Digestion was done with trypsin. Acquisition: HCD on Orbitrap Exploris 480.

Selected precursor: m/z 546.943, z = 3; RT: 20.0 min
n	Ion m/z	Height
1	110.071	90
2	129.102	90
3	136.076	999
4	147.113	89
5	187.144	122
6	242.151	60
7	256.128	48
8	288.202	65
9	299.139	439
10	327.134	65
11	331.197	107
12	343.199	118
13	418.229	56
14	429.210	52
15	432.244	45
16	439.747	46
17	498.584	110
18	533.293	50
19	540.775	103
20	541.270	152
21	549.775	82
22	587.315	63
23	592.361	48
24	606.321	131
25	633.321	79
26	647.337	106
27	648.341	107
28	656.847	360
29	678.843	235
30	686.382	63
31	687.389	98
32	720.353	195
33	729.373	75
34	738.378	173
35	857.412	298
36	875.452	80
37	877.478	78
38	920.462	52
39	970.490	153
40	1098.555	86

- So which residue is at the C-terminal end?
  Lysine, symbol K.

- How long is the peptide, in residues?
  The peptide is 14 residues long.

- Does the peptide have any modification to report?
  No modification to report.

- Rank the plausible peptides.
  YYTIQIHSSQSPSK
Confidence in the match: secure, 99%
Not ruled out: none

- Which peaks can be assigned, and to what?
  imm(H) at 110.071; y1-H2O at 129.102; imm(Y) at 136.076; y1 at 147.113; internal IQ at 242.151; a2 at 299.139; b2 at 327.134; y3 at 331.197; internal TIQ at 343.199; y4 at 418.229; y8^2 at 429.210; y10-H2O^2 at 540.775; b4 at 541.270; y11^2 at 606.321; y6 at 633.321; y12^2 at 656.847; y7 at 720.353; y13-H2O^2 at 729.373; y13^2 at 738.378; y8 at 857.412; y9 at 970.490; y10 at 1098.555
Likely also present: KVHINVADINTGEVK, charge 3, m/z 546.31; its peaks: y4 at 432.244; y5 at 533.293; b5 at 592.361; y6 at 647.337; y8 at 875.452